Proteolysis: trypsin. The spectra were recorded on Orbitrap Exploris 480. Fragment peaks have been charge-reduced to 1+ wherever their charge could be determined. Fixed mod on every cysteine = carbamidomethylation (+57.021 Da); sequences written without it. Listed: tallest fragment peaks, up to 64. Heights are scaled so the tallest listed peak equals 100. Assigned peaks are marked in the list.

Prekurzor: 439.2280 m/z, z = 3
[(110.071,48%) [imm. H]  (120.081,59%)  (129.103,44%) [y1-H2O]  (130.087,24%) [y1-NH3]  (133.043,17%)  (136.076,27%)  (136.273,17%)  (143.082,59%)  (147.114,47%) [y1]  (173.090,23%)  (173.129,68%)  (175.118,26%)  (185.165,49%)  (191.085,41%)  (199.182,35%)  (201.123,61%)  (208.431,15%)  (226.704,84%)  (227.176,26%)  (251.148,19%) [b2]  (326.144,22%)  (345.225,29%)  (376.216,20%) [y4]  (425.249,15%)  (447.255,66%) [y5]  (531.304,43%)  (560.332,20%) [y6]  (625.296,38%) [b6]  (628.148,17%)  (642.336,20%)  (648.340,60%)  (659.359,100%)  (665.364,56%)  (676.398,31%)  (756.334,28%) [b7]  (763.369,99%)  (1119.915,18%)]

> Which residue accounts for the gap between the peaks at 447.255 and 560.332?
Here the gap is 113.077, a match for leucine or isoleucine (L/I) with its residue mass of 113.084.

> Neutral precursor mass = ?
A neutral mass of 1314.662 Da follows from (m/z − 1.00728) × 3.

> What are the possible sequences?
HLATSDMLAAASK
Reliability: very high
Competing matches: none

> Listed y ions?
y1, y4, y5 and y6.

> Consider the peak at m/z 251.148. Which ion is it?
The ion b2 gives the peak at m/z 251.148; it corresponds to the first 2 residues (HL), charge 1+.

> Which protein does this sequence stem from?
Endoplasmic reticulum metallopeptidase 1 (ERMP1, Q7Z2K6), residues 381 to 393.

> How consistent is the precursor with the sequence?
The calculated m/z equals 439.2273; accordingly, the error equals +1.5 ppm.